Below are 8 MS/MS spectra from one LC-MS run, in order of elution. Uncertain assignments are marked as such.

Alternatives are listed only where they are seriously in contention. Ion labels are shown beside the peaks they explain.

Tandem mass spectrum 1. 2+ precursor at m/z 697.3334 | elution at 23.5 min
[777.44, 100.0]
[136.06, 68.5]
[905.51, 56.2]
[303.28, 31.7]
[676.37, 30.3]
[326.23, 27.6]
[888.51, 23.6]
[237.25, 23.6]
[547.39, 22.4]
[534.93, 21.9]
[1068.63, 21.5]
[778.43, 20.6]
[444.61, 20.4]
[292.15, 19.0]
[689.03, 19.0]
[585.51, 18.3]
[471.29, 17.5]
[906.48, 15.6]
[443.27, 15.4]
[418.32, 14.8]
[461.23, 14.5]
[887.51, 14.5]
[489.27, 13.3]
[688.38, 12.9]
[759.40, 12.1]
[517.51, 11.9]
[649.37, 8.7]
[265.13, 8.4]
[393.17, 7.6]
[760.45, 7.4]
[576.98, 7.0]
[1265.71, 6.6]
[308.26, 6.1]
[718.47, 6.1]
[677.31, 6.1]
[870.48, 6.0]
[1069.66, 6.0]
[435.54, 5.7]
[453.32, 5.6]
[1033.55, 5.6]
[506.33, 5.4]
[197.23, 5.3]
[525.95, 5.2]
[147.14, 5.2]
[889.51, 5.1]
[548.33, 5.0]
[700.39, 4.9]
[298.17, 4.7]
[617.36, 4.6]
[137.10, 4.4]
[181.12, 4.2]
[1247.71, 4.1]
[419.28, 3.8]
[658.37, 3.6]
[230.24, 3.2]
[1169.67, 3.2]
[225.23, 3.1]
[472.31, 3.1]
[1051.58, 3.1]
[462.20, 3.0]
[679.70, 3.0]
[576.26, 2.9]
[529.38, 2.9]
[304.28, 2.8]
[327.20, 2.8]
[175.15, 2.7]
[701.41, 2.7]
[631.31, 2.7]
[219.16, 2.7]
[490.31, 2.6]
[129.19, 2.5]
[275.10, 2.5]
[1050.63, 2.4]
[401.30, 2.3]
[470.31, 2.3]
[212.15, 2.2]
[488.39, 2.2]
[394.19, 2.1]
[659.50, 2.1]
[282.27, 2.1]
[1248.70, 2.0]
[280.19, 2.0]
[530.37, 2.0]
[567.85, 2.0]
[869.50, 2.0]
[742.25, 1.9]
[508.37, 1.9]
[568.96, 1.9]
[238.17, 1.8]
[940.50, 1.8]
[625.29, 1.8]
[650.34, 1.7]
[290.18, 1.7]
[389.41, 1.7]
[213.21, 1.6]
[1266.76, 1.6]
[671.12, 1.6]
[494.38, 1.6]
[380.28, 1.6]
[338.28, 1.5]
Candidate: no confident match

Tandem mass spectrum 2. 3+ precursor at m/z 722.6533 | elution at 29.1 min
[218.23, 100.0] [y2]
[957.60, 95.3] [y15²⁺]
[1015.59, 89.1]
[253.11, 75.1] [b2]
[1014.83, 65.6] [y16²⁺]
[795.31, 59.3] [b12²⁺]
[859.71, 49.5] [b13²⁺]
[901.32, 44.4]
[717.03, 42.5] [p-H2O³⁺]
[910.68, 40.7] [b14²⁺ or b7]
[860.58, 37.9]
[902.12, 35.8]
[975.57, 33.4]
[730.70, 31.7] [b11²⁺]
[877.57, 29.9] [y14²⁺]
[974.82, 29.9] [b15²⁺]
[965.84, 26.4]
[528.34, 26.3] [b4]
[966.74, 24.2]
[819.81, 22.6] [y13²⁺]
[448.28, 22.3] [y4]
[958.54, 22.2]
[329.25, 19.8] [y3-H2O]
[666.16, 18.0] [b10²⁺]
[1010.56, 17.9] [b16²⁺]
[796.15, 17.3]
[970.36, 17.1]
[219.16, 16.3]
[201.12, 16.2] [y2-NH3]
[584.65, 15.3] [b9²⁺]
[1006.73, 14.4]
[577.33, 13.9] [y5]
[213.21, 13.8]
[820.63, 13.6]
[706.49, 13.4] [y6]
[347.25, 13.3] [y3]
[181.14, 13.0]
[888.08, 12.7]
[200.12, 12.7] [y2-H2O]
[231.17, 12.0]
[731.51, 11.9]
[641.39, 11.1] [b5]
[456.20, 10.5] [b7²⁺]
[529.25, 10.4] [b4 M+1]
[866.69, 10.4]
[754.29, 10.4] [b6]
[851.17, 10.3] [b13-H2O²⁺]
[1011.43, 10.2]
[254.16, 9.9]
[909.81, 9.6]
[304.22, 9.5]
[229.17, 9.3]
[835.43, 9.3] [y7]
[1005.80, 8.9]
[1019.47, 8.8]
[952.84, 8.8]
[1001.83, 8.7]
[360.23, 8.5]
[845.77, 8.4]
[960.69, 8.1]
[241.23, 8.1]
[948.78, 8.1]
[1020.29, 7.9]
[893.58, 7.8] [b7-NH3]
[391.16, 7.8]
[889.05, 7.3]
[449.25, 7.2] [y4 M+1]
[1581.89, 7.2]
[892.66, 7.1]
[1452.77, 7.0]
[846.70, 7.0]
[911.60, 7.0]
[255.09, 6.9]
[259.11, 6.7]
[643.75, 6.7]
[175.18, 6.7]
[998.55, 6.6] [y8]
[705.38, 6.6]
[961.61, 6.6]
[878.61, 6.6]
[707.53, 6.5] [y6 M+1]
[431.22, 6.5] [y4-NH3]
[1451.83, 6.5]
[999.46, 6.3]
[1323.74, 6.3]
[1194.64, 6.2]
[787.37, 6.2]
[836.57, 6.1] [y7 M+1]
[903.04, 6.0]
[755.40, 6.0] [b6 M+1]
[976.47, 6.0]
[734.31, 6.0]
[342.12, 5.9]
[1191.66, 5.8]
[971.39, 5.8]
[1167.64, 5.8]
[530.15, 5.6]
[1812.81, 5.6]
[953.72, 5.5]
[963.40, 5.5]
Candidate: HDC(cam)DLLREQ(deam)YEEETEAK
ID confidence: fairly high, 85%
Other candidates: none found

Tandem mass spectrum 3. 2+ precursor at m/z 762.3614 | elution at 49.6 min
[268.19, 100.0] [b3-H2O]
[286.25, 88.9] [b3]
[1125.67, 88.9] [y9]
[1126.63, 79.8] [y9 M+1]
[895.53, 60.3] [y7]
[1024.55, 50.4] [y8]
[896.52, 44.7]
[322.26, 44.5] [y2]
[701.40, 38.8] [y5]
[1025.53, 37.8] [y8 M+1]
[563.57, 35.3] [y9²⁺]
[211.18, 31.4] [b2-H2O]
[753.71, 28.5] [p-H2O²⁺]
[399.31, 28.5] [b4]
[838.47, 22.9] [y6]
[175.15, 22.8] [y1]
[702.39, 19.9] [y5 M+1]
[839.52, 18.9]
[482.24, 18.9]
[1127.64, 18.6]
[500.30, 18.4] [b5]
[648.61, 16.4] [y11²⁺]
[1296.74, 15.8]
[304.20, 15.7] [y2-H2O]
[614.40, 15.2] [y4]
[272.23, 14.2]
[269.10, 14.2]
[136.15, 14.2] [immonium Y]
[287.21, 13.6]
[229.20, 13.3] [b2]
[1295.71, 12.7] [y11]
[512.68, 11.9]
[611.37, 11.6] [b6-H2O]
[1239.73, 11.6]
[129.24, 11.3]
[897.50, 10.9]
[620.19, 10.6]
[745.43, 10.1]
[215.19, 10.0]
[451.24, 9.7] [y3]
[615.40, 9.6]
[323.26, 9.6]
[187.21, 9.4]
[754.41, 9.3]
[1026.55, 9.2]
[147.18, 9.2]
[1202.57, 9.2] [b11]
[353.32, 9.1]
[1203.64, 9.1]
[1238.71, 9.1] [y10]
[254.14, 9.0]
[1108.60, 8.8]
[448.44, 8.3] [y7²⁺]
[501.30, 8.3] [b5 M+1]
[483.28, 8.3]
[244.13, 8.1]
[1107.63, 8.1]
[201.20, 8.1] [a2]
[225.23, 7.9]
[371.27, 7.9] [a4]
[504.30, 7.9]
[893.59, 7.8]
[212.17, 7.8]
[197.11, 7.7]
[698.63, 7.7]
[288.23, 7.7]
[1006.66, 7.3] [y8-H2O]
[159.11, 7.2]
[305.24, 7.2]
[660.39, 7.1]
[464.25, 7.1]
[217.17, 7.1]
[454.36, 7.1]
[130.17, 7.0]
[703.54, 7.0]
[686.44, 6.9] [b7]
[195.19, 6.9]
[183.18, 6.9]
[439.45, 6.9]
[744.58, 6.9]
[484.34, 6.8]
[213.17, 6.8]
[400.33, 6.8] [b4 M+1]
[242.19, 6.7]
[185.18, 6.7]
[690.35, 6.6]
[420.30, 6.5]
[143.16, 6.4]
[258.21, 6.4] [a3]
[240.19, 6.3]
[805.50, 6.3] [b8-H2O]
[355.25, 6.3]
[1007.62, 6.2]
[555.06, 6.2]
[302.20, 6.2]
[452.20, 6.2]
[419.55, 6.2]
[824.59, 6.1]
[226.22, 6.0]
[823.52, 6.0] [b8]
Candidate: (fo)-VTGLTEGHSYEFR
ID confidence: fairly high, 85%
Other candidates: none found

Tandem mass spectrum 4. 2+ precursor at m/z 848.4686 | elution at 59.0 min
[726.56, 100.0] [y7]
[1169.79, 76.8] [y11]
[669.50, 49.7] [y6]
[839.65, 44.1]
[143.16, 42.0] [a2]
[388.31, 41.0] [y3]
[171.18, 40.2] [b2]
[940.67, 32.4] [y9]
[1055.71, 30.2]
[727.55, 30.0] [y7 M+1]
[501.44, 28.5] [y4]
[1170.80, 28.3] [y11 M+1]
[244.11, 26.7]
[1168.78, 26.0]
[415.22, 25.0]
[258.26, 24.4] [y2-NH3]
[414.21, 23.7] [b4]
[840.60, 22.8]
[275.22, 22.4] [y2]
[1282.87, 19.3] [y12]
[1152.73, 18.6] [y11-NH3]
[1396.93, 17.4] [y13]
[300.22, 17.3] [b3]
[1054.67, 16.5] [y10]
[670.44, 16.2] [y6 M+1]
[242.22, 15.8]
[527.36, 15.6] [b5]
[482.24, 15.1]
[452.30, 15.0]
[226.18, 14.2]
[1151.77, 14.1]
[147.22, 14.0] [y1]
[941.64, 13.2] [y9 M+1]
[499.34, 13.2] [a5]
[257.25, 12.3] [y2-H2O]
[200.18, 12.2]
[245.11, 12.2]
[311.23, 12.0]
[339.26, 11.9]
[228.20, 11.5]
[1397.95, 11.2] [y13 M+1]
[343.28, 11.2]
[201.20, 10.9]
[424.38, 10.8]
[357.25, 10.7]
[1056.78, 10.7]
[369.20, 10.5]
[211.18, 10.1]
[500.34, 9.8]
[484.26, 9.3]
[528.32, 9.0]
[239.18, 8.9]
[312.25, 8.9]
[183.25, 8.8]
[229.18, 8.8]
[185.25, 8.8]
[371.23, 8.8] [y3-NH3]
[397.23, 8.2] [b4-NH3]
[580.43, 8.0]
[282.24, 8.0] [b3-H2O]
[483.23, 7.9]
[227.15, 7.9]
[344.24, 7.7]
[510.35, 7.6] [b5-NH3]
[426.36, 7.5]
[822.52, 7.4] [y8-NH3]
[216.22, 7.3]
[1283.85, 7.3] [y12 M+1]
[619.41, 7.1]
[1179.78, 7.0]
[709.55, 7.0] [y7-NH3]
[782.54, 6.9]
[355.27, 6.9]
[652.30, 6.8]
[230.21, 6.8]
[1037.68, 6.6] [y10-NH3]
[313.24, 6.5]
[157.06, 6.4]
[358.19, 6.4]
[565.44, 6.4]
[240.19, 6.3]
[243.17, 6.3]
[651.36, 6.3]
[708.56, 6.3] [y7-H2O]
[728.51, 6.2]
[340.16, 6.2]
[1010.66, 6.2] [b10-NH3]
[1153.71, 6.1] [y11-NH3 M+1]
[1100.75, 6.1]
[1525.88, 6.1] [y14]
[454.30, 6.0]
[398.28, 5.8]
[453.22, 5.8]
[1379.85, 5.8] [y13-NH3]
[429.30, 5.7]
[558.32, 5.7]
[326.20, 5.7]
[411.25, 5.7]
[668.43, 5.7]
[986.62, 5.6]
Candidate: AVENIN(deam)NTLGPALLQK
ID confidence: low, 55%
Other candidates: AVENINN(deam)TLGPALLQK, very low, 30%; AVEN(deam)INNTLGPALLQK, very low, 10%
Localization is not certain.

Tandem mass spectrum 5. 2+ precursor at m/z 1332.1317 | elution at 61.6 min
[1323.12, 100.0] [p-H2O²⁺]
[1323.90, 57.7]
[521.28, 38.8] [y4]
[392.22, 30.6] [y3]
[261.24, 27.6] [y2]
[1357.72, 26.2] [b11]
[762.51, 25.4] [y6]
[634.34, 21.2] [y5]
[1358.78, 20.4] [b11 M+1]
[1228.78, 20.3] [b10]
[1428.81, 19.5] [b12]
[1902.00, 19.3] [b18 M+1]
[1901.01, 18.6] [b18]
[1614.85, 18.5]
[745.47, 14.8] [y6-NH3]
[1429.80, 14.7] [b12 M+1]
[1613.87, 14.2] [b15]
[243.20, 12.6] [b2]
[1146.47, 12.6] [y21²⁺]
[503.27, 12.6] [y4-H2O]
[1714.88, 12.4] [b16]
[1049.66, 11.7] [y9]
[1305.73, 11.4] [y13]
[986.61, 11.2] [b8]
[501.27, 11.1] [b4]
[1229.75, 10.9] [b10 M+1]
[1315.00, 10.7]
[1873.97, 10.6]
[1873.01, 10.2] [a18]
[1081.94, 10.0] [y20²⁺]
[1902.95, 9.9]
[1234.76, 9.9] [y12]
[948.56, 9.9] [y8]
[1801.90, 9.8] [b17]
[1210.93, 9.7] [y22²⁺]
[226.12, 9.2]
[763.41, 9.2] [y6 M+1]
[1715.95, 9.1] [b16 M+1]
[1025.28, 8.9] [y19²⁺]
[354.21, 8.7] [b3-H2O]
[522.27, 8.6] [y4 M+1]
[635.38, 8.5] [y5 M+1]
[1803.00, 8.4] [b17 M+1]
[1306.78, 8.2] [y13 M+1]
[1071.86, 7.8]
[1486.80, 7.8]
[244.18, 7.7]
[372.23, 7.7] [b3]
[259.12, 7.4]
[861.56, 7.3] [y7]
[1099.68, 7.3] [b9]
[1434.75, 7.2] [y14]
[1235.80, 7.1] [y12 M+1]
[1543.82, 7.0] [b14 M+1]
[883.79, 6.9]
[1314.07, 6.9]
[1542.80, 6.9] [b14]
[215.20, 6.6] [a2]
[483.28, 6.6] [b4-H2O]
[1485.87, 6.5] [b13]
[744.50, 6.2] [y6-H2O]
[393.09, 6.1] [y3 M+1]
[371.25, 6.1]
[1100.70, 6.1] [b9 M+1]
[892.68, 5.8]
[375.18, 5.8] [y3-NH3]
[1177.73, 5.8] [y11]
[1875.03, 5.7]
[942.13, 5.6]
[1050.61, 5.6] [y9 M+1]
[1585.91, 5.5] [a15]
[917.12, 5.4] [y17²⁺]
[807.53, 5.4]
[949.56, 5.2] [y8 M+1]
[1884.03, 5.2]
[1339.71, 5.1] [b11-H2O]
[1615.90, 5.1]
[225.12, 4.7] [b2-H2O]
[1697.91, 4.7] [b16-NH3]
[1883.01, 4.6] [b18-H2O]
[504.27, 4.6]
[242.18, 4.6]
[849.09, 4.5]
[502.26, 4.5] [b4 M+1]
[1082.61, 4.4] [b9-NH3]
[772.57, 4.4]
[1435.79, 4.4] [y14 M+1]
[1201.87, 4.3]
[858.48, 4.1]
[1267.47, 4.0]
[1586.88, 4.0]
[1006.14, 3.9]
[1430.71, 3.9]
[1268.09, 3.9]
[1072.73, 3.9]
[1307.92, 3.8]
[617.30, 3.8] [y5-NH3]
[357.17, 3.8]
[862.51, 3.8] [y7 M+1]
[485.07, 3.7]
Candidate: ELEEISERLEEAGGATSVQIEMNK via the M+1 peak
ID confidence: very low, 20%
Other candidates: ELEEISERLEEAGGATSVQ(deam)IEMNK, very low, 5%

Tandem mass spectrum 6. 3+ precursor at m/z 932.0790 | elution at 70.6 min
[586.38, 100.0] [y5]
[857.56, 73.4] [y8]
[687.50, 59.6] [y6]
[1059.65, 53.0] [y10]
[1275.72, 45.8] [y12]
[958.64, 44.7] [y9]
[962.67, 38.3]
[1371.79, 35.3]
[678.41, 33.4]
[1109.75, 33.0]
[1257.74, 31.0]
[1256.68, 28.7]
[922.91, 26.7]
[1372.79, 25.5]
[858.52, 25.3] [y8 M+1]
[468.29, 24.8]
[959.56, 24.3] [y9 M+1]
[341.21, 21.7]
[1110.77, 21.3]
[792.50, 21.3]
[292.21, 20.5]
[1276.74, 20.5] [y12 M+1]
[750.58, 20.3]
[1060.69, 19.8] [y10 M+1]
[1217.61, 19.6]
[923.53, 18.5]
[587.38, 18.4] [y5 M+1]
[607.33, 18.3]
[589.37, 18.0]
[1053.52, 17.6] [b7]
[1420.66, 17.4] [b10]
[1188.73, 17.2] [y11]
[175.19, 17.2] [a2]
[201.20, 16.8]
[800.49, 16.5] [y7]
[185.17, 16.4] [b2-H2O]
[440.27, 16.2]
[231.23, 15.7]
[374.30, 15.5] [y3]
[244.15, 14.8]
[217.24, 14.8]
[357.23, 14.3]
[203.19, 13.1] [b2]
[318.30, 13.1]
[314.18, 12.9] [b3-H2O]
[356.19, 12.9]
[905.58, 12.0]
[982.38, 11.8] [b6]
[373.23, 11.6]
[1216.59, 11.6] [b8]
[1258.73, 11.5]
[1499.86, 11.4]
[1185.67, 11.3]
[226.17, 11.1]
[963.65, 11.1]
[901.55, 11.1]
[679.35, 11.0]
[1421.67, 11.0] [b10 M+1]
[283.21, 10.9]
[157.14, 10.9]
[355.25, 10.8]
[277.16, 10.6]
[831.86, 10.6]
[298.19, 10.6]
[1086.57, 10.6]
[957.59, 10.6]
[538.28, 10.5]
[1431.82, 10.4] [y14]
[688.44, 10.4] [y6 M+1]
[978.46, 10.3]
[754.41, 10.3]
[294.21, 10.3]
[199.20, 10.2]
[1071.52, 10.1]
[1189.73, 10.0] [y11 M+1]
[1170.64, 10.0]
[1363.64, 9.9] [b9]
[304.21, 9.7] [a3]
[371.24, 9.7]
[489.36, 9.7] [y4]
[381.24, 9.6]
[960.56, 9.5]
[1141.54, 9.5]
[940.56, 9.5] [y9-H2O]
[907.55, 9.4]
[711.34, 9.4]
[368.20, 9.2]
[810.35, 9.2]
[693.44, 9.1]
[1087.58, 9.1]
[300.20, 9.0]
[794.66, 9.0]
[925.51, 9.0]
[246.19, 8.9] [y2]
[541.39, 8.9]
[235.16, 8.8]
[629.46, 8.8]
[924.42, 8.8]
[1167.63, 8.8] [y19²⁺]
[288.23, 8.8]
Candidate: TTEEC(gsh)LAYFGVSETTGLTPDQVK
ID confidence: fairly high, 90%
Other candidates: none found

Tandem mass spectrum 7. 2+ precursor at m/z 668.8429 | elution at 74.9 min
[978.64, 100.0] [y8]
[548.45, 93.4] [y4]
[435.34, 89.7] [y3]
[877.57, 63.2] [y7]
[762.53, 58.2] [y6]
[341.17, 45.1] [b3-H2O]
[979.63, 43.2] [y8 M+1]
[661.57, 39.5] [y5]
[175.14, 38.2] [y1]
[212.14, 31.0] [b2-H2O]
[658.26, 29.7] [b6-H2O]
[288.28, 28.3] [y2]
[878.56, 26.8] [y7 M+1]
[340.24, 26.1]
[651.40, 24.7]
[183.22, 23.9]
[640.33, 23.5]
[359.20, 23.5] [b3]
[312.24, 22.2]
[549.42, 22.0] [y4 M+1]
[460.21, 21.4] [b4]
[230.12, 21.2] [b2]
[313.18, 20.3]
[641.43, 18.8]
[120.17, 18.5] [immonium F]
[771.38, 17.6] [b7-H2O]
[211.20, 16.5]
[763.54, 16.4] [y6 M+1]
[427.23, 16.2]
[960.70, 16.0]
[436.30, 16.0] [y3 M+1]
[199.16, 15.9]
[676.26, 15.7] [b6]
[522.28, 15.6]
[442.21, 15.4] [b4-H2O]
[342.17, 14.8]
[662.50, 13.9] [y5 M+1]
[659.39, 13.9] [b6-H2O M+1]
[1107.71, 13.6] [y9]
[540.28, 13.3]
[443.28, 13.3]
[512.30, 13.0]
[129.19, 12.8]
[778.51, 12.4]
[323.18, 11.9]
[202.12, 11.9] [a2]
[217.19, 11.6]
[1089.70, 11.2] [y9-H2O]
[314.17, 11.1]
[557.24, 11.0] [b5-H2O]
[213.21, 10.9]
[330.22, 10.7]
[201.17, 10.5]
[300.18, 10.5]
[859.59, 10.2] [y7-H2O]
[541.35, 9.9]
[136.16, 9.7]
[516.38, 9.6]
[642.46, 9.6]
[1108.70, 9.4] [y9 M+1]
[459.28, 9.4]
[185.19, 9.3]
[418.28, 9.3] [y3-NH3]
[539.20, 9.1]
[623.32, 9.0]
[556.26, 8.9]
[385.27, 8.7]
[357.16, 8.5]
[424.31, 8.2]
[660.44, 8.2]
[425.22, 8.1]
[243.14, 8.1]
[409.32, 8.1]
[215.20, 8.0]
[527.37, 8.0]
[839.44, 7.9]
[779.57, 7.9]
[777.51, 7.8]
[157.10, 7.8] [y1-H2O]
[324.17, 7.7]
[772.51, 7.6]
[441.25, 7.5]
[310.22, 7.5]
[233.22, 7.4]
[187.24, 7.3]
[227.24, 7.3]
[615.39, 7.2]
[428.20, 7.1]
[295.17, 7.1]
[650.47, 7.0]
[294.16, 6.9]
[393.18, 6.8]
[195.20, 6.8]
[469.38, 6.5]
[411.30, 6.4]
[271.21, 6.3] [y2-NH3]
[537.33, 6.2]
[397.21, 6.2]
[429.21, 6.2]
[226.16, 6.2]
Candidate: (fo)-NSETDTIIFIR
ID confidence: fairly high, 90%
Other candidates: none found

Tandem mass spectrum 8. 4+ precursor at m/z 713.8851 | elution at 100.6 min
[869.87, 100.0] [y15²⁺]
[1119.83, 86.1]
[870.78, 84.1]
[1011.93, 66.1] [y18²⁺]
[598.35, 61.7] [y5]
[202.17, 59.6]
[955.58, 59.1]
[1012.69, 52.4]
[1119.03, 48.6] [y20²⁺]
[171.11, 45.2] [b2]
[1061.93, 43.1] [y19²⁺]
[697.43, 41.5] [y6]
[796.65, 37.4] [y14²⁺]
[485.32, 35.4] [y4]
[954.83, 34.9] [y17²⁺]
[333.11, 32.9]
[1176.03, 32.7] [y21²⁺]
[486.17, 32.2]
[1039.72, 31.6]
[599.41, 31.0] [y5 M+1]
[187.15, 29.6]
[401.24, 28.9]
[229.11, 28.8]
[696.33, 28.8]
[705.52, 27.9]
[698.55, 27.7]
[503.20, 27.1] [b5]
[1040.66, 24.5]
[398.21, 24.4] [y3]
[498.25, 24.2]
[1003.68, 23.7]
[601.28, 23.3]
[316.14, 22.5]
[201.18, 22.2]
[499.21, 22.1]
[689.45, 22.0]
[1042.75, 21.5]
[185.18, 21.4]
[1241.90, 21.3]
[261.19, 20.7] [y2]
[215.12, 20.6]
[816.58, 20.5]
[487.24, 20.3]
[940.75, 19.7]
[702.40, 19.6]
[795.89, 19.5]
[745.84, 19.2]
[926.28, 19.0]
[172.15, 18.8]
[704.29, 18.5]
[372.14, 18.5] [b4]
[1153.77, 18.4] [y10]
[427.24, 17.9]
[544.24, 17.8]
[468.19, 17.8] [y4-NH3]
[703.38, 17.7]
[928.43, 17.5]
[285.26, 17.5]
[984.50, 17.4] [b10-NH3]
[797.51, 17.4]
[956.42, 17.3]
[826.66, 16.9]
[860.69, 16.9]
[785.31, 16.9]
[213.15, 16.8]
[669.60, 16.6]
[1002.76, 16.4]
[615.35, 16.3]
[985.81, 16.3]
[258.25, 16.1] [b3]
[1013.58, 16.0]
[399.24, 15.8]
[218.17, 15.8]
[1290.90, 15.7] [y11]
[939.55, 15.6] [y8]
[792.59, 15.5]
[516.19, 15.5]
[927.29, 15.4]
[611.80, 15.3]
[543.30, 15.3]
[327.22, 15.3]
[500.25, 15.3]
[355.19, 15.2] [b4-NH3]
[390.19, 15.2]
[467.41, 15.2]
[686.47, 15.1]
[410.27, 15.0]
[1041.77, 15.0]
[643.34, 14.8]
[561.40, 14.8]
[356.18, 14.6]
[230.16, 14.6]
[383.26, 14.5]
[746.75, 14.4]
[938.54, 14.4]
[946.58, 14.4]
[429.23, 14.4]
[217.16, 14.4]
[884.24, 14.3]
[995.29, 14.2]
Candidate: GISNMLDVNGLFTLSHITQ(deam)LVLSHNK
ID confidence: fairly high, 85%
Other candidates: none found

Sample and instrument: In terms of species, the sample is from Homo sapiens. Protein digestion was performed with trypsin. Setup: Orbitrap Fusion Lumos, HCD. Fragment m/z values are accurate only to about 0.5.